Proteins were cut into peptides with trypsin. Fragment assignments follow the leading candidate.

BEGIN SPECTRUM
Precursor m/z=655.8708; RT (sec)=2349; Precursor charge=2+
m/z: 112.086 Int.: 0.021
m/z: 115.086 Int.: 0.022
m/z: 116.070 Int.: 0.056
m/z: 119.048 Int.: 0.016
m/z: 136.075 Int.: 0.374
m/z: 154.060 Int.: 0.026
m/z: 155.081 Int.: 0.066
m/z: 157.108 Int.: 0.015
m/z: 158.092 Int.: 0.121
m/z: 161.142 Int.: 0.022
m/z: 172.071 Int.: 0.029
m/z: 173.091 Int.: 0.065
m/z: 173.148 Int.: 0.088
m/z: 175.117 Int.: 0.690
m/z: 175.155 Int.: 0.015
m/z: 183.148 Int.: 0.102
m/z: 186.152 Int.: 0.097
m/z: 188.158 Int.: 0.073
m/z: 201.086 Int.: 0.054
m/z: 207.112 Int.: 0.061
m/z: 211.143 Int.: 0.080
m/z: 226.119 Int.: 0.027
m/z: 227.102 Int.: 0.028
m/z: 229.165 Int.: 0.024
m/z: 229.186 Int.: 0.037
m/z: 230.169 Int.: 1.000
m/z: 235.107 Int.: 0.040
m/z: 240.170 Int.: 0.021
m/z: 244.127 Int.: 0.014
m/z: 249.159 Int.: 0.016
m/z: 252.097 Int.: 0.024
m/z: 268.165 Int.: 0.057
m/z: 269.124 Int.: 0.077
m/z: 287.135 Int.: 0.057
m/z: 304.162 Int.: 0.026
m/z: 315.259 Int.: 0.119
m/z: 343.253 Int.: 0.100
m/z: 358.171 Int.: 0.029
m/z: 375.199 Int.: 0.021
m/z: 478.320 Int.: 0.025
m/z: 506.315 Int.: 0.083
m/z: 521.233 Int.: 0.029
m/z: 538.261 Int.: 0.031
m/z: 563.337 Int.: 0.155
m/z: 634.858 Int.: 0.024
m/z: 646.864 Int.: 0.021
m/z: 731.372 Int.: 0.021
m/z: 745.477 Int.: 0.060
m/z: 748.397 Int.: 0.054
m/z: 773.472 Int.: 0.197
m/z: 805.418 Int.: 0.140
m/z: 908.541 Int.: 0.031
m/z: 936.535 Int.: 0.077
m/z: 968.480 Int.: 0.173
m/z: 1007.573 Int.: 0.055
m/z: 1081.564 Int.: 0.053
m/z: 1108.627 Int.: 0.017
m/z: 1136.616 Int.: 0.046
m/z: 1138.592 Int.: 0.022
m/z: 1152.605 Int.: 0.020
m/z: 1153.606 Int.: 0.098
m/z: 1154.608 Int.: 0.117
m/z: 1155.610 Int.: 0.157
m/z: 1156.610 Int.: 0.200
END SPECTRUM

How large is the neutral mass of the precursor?
1309.727 Da, the result of (m/z minus 1.00728) times 2.

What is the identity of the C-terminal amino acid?
R (arginine).

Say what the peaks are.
{"y1 +R": 175.117, "y2 +E": 304.162, "y3 +A": 375.199, "y4 +Y": 538.261, "y6 +PL": 748.397, "y7 +G": 805.418, "y8 +Y": 968.480, "b1 +[+229.1629]-L": 343.253, "b2 +Y": 506.315, "b3 +G": 563.337, "b5 +PL": 773.472, "b6 +Y": 936.535, "b7 +A": 1007.573, "b8 +E": 1136.616, "y1-H2O": 157.108, "y1-NH3": 158.092, "y2-NH3": 287.135, "y3-NH3": 358.171, "y4-NH3": 521.233, "y6-NH3": 731.372, "a1": 315.259, "a2": 478.320, "a5": 745.477, "a6": 908.541, "a8": 1108.627, "parent-H2O++": 646.864, "internal GP": 155.081, "internal AE-CO": 173.091, "internal PL-CO": 183.148, "internal AE": 201.086, "internal YA-CO": 207.112, "internal PL": 211.143, "internal YA": 235.107, "internal GPL": 268.165, "Imm-R-NH3": 112.086, "Imm-Y": 136.075, "intact tag": 230.169}

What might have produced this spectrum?
[+229.1629]-LYGPLYAER
Chance of being right: 0.99
Other candidates: none close

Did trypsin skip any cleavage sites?
No missed cleavages.

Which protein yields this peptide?
Nucleosome assembly protein (HaLaN_06268, A0A699Z5Z9, Haematococcus lacustris), residues 117 to 125.

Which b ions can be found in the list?
b1, b2, b3, b5, b6, b7 and b8.